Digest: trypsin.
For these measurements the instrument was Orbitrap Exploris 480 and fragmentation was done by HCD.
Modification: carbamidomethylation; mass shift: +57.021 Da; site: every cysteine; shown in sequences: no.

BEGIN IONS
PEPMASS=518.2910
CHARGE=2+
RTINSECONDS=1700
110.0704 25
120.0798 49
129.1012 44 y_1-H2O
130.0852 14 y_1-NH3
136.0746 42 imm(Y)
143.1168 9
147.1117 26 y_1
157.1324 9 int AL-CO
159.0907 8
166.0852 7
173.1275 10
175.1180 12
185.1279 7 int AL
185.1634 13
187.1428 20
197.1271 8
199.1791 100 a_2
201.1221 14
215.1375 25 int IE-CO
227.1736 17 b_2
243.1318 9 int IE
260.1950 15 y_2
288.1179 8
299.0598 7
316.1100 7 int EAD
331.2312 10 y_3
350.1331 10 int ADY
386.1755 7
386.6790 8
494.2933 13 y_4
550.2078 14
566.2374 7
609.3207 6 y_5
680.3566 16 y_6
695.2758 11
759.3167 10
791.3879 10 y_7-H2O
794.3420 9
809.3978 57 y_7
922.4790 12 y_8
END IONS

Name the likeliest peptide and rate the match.
LIEADYALK
Reliability: 0.99

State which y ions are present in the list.
y1, y2, y3, y4, y5, y6, y7 and y8.